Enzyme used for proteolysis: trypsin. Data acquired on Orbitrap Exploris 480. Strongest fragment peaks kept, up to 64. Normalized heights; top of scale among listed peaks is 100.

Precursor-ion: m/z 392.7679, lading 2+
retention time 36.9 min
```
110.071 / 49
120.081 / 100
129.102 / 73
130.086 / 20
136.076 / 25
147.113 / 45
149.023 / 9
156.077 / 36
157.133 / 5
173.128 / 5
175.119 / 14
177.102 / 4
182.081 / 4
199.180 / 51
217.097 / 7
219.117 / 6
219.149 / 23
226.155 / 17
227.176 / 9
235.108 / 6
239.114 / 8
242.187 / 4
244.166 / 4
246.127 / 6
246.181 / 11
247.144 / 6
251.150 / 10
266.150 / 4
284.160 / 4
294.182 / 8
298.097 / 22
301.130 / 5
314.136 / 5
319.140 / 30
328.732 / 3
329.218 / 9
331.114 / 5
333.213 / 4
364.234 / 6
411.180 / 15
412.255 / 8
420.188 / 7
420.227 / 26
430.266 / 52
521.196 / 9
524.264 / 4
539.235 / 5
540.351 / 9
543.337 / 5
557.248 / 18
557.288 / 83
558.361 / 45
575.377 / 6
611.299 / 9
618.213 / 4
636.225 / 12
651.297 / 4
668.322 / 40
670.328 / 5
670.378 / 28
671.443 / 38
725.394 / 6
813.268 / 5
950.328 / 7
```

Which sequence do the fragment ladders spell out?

The precursor sits at m/z 392.7679 with charge 2+, so the neutral mass is 783.521 Da.

y fragments, read from the C-terminus, starting with one water and one proton (19.018):
y1 147.113: +128.095 = K
y2 246.181: +99.068 = V
y3 333.213: +87.032 = S
y4 430.266: +97.053 = P
y5 558.361: +128.095 = K
y6 671.443: +113.082 = L/I
What is left from the last y ion to MH+: 113.09 = L/I

Match: ILKPSVK, calculated mass 783.522 Da. These steps cannot tell L from I.

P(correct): 0.99
Labelled peaks: 129.102 is y1-H2O, 130.086 is y1-NH3, 147.113 is y1, 199.180 is a2, 227.176 is b2, 246.181 is y2, 266.150 is internal-PSV-H2O, 284.160 is internal-PSV, 333.213 is y3, 412.255 is y4-H2O, 430.266 is y4, 540.351 is y5-H2O, 558.361 is y5, 671.443 is y6